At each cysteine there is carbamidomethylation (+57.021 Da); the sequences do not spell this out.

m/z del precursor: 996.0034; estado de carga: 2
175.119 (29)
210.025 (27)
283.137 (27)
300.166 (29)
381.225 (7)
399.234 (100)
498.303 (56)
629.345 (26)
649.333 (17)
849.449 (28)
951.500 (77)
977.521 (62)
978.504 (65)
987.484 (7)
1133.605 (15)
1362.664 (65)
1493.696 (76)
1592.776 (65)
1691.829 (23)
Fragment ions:
- 283.137: b3-NH3
- 300.166: b3
- 381.225: b4-H2O
- 399.234: b4
- 498.303: b5
- 629.345: b6
- 649.333: y6
- 849.449: y8
- 987.484: precursor-NH3++
- 1133.605: y11
- 1362.664: y14
- 1493.696: y15
- 1592.776: y16
- 1691.829: y17
Proposed peptides:
#1 NGKVVMGGDGQVSLGNTVMK | probable
Modified residues: none; Molecular formula: C82H143N25O28S2; Calculated mass: 1989.9976 Da; Precursor error: -2.7 ppm; Bonds covered: 7 of 19; Protein: ATP-dependent protease subunit HslV (hslV, Q88D28); Residues: 10-29; Taxon: Pseudomonas putida; Precursor neutral mass: 1989.992 Da; Order taken from the database: N1-K3, G7-D9, G10-V12, S13-L14, G15-K20

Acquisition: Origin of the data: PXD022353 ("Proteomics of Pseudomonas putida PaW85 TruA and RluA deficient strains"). The sample analysed here came from Pseudomonas putida KT2440. Recorded for this sample: strain: PaW85 (KT2440 isogenic); material: whole cells; genotype: rluA deletion; medium: M9 glucose + casamino acids; time: mid-log phase. Proteins were subjected to digestion with trypsin. Instrument: LTQ Orbitrap XL.